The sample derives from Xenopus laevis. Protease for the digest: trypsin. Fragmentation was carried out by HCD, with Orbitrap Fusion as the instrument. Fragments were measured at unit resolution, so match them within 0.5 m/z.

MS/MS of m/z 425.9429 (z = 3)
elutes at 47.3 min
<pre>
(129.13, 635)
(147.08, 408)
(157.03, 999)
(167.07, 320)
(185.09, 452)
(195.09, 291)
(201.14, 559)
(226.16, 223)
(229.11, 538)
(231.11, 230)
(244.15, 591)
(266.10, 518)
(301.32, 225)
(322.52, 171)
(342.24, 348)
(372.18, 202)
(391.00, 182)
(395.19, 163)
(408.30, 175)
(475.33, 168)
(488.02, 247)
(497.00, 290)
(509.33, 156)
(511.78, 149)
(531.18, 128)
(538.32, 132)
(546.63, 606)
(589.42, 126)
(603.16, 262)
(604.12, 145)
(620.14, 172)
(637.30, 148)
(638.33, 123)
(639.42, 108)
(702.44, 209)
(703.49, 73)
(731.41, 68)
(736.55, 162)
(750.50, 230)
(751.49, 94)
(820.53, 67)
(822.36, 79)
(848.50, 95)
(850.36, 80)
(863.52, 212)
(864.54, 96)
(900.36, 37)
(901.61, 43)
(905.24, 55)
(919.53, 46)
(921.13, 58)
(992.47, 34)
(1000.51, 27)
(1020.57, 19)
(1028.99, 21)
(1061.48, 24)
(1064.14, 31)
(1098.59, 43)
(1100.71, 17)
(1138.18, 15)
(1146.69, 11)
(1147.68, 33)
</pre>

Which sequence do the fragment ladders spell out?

Precursor at m/z 425.9429 and 3+, hence neutral mass 1274.807 Da.

y ions, from the C-terminus, starting at water plus a proton (19.018):
y1 147.08: +128.06 = K/Q
y2 244.15: +97.07 = P
y3 372.18: +128.03 = K/Q
y4 509.33: +137.15 = H
y5 637.30: +127.97 = K/Q
y6 750.50: +113.20 = L/I
y7 863.52: +113.02 = L/I
y8 992.47: +128.95 = E
How far from the last y ion to MH+? 283.34 = a gap consistent with P + W

So far the sequence reads [283.34 Da]ELL(K/Q)H(K/Q)P(K/Q), with masses in place of the unread parts. Read L as L or I.

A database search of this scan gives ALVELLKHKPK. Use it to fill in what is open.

Gap 283.34 -> ALV (283.190)
Whole peptide: calculated 1274.807 Da, measured 1274.807.

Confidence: 99%
Labelled peaks: 129.13 (y1-18) | 147.08 (y1) | 157.03 (a2) | 167.07 (b2-18) | 185.09 (b2) | 226.16 (y2-18) | 244.15 (y2) | 266.10 (b3-18) | 372.18 (y3) | 395.19 (b4-18) | 488.02 (y8-18^2) | 497.00 (y8^2) | 509.33 (y4) | 546.63 (y9^2) | 603.16 (y10^2) | 637.30 (y5) | 750.50 (y6) | 751.49 (y6+i) | 863.52 (y7) | 864.54 (y7+i) | 992.47 (y8)